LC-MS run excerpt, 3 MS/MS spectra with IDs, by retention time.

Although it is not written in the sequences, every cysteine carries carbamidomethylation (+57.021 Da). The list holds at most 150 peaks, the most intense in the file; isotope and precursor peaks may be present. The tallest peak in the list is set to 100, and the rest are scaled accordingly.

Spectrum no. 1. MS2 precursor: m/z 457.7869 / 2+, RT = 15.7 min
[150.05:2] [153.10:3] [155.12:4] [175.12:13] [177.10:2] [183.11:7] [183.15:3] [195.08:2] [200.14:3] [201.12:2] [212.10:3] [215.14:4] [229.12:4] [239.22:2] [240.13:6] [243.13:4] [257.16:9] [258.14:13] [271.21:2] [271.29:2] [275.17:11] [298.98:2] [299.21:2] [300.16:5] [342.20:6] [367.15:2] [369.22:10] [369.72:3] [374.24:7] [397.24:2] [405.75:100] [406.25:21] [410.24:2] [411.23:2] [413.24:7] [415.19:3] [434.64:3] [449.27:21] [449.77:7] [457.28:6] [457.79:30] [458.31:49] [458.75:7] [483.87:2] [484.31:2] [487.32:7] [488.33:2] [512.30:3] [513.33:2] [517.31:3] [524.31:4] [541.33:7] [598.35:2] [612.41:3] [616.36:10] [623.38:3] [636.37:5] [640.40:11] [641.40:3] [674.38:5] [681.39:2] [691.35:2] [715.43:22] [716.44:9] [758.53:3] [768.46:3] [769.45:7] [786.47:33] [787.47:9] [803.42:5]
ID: KAVELVQK, probability 99%
Identified fragments:
  183.11 b(2)-17
  200.14 b(2)
  201.12 int VE-28
  215.14 int EL-28
  229.12 int VE
  243.13 int EL
  257.16 y(2)-18
  258.14 y(2)-17
  271.21 a(3)
  275.17 y(2)
  299.21 b(3)
  300.16 int AVE
  342.20 int VEL
  374.24 y(3)
  410.24 b(4)-18
  411.23 b(4)-17
  413.24 int AVEL
  449.27 p-17^2+
  449.77 p-17^2+ iso1
  457.79 p^2+
  487.32 y(4)
  488.33 y(4) iso1
  524.31 b(5)-17
  541.33 b(5)
  598.35 y(5)-18
  612.41 a(6)
  616.36 y(5)
  623.38 b(6)-17
  640.40 b(6)
  641.40 b(6) iso1
  715.43 y(6)
  716.44 y(6) iso1
  768.46 b(7)
  769.45 y(7)-17
  786.47 y(7)
  787.47 y(7) iso1

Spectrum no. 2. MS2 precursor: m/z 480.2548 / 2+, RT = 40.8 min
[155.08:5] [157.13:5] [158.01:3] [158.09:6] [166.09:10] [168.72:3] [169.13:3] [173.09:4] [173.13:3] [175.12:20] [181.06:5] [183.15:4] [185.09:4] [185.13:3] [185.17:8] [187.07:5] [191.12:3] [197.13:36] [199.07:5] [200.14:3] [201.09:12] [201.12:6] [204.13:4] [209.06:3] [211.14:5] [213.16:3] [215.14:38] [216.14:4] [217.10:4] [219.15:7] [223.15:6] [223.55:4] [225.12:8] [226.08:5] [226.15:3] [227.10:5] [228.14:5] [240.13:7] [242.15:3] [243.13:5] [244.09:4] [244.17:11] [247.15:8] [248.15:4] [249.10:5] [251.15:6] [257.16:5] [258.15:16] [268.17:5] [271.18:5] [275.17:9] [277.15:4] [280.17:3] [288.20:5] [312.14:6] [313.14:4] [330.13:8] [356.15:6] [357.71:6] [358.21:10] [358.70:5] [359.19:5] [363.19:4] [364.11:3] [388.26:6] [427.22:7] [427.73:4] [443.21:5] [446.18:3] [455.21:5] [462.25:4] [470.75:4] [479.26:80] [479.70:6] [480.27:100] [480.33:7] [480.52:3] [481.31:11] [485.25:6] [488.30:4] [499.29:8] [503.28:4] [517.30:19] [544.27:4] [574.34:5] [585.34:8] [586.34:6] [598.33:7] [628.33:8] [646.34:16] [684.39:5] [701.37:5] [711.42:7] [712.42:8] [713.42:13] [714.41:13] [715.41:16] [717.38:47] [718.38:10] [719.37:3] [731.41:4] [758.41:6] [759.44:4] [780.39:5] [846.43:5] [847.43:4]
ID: EIAEELQK, probability 99%
Identified fragments:
  215.14 a(2)
  216.14 a(2) iso1
  225.12 b(2)-18
  243.13 b(2)
  257.16 y(2)-18
  258.15 y(2)-17
  275.17 y(2)
  330.13 int AEE
  359.19 y(6)^2+
  388.26 y(3)
  443.21 b(4)
  499.29 y(4)-18
  517.30 y(4)
  628.33 y(5)-18
  646.34 y(5)
  717.38 y(6)
  718.38 y(6) iso1

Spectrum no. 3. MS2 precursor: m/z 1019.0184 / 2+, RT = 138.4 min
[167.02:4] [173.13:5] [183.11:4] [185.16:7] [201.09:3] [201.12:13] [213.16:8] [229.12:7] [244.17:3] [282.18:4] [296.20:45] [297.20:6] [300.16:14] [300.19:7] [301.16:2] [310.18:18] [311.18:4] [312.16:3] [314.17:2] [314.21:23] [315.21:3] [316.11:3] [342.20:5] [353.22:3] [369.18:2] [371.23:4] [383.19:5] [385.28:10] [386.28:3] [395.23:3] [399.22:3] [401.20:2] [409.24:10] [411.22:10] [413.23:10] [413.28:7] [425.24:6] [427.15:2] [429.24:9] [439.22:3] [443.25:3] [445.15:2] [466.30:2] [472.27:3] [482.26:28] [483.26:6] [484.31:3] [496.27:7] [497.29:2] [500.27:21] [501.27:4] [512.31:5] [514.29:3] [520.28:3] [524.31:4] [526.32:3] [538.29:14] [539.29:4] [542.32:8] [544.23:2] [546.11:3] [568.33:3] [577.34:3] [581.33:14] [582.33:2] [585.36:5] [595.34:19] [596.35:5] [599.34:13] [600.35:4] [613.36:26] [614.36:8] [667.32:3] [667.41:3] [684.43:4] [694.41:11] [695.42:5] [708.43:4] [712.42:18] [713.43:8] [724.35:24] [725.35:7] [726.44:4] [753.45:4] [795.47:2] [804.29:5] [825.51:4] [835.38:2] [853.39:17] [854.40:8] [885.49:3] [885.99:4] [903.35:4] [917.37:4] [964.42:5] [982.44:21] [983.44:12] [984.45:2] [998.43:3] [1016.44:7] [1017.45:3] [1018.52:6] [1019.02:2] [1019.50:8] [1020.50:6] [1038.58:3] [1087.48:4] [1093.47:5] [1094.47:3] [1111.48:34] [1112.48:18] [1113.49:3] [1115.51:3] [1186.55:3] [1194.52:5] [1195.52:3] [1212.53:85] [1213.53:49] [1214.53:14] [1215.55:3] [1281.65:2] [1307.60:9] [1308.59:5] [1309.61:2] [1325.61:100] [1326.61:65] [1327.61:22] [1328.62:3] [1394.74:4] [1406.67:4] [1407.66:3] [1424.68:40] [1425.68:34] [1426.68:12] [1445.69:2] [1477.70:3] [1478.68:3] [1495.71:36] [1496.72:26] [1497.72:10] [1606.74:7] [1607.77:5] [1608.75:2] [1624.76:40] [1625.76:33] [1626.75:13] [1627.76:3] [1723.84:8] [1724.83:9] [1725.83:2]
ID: LSLVEAVLTEEEGEEVYK, probability 99%
Identified fragments:
  173.13 a(2)
  183.11 b(2)-18
  185.16 int LV-28
  201.09 int EA
  201.12 b(2)
  213.16 int LV
  229.12 int VE
  282.18 int SLV-18
  296.20 b(3)-18
  297.20 b(3)-18 iso1
  300.16 int VEA
  300.19 int SLV
  301.16 int VEA iso1
  310.18 y(2)
  311.18 y(2) iso1
  314.21 b(3)
  315.21 b(3) iso1
  316.11 int EEG
  342.20 int LVE
  385.28 a(4)
  386.28 a(4) iso1
  399.22 int VEAV
  409.24 y(3)
  413.28 b(4)
  429.24 int SLVE
  443.25 int VLTE
  445.15 int EEEG
  520.28 y(4)-18
  524.31 b(5)-18
  538.29 y(4)
  539.29 y(4) iso1
  542.32 b(5)
  585.36 a(6)
  595.34 b(6)-18
  596.35 b(6)-18 iso1
  613.36 b(6)
  614.36 b(6) iso1
  684.43 a(7)
  694.41 b(7)-18
  712.42 b(7)
  713.43 b(7) iso1
  724.35 y(6)
  725.35 y(6) iso1
  825.51 b(8)
  835.38 y(7)-18
  853.39 y(7)
  854.40 y(7) iso1
  964.42 y(8)-18
  982.44 y(8)
  983.44 y(8) iso1
  984.45 y(8) iso2
  1019.02 p^2+
  1093.47 y(9)-18
  1094.47 y(9)-18 iso1
  1111.48 y(9)
  1112.48 y(9) iso1
  1113.49 y(9) iso2
  1194.52 y(10)-18
  1195.52 y(10)-18 iso1
  1212.53 y(10)
  1213.53 y(10) iso1
  1214.53 y(10) iso2
  1307.60 y(11)-18
  1308.59 y(11)-18 iso1
  1325.61 y(11)
  1326.61 y(11) iso1
  1327.61 y(11) iso2
  1328.62 y(11) iso3
  1406.67 y(12)-18
  1424.68 y(12)
  1425.68 y(12) iso1
  1426.68 y(12) iso2
  1477.70 y(13)-18
  1478.68 y(13)-17
  1495.71 y(13)
  1496.72 y(13) iso1
  1497.72 y(13) iso2
  1606.74 y(14)-18
  1624.76 y(14)
  1625.76 y(14) iso1
  1626.75 y(14) iso2
  1627.76 y(14) iso3
  1723.84 y(15)
  1724.83 y(15) iso1
  1725.83 y(15) iso2

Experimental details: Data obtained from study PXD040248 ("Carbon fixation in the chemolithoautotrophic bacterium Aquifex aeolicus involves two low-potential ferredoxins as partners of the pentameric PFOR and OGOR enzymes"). In terms of species, the sample is from Aquifex aeolicus. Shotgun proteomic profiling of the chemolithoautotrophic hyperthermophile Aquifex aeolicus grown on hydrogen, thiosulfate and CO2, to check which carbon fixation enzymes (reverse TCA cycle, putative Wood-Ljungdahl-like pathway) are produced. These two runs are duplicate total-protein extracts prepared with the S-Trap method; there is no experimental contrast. Recorded for this sample: strain: VF5; material: cells; medium: SME mineral medium with thiosulfate under H2/CO2; time: late exponential phase; extract: total protein extract (5% SDS), S-Trap digestion. Proteins were proteolysed with trypsin. Spectra were acquired by HCD fragmentation; the instrument was Q Exactive.